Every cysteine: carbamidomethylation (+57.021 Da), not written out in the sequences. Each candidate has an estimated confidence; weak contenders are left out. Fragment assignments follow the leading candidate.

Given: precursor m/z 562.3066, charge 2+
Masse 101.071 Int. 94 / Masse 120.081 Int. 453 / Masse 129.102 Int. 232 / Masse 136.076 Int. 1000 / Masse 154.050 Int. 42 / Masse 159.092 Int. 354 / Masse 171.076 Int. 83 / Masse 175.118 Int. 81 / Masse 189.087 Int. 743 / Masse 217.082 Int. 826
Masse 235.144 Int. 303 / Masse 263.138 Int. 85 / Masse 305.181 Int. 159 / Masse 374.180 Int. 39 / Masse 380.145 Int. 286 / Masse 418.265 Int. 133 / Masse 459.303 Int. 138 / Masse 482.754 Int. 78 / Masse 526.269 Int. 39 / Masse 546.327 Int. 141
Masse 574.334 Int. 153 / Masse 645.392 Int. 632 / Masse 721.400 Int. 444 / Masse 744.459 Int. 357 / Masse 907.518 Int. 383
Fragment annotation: 136.076 (immonium Y), 217.082 (b2), 189.087 (a2), 645.392 (y6), 907.518 (y8), 744.459 (y7), 235.144 (internal YV-CO), 380.145 (b3), 129.102 (y1-H2O), 305.181 (y3), 546.327 (y5), 418.265 (y4), 101.071 (immonium Q), 263.138 (internal YV)
Interpretation: SEYVVQITGK
Probability: 90%
Mods: none; Chemical formula: C50H82N12O17; Precursor error: +5.8 ppm; Bond coverage: 6 of 9; Source protein: Aspartate--tRNA(Asp/Asn) ligase (aspS, Q88NJ4); Protein positions: 66-75; Neutral mass: 1122.599 Da; Residues the ladder does not order: S1-E2, T8-K10

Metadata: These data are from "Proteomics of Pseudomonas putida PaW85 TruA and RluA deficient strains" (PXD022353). Taxon: Pseudomonas putida KT2440. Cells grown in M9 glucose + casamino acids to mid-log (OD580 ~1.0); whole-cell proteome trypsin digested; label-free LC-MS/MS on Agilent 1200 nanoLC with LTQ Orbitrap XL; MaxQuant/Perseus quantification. Sample details: strain: PaW85 (KT2440 isogenic); material: whole cells; genotype: truA deletion; medium: M9 glucose + casamino acids; time: mid-log phase. The protease used was trypsin. For these measurements the instrument was LTQ Orbitrap XL.